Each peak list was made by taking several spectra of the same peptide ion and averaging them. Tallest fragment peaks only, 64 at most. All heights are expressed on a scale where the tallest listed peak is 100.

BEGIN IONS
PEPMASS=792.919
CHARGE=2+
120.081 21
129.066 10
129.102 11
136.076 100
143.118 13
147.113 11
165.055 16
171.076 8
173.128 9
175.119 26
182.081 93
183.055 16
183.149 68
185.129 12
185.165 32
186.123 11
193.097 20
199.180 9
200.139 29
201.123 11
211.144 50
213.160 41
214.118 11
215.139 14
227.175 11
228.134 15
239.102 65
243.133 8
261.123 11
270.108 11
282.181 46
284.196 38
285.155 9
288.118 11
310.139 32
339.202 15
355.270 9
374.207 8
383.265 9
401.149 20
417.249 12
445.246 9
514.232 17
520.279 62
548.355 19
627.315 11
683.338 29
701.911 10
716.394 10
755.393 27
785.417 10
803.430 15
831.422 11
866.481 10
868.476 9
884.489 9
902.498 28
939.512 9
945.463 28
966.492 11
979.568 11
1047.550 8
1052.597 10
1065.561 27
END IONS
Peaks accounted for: y1 +Y (182.081), y2 +G (239.102), y3 +A (310.139), y5 +PI (520.279), y6 +Y (683.338), b2 +LV (213.160), b3 +A (284.196), b4 +V (383.265), b8 (803.430), b9 +V (902.498), b10 +Y (1065.561), b8-H2O (785.417), b9-H2O (884.489), b10-H2O (1047.550), a2 (185.165), a4 (355.270), internal-AG (129.066), internal-PI-CO (183.149), internal-IA (185.129), internal-PI (211.144), internal-AVG (228.134), internal-YP (261.123), internal-PIA (282.181), internal-PIAG (339.202), internal-YPI (374.207), internal-YPIA (445.246), Imm-F (120.081), Imm-Y (136.076)
Candidate: LVAVGN[Deamidated]TFVYPIAGY (prob. 99%)
PTMs: deamidation on N6 | Chemical formula: C77H113N15O21 | Intensity explained: 64%

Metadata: Sample: Escherichia coli. The technique used to fragment the peptides was HCD.